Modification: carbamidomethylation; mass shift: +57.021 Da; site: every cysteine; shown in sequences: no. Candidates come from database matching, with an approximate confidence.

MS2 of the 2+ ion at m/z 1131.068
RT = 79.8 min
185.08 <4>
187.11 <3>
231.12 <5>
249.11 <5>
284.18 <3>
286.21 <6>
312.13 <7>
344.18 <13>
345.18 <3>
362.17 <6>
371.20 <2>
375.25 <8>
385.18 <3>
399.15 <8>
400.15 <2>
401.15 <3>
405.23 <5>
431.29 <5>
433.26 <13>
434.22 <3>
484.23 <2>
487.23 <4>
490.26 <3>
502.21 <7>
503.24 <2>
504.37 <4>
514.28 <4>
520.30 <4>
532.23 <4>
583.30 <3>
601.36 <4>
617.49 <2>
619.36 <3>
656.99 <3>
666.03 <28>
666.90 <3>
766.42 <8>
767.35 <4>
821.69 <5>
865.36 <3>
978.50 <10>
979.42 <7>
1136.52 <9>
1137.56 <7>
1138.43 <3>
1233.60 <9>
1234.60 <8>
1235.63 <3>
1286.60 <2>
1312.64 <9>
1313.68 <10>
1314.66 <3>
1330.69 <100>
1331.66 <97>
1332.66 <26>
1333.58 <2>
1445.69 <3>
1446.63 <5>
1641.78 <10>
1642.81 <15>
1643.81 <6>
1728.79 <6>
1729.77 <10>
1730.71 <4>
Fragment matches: no assignments
Rank 1: unassigned
Neutral mass: 2260.121 Da

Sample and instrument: Organism of origin: Homo sapiens. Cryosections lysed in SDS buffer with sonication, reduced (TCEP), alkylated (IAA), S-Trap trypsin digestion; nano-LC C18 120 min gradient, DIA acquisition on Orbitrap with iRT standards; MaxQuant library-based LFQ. Conditions of this sample: material: skeletal muscle biopsy; clinical group: healthy (no neuromuscular disorder); extract: whole tissue protein lysate, tryptic digest. Protease: trypsin. Note that the data were acquired on Orbitrap Fusion Lumos with HCD fragmentation. Fragment m/z values are accurate only to about 0.5.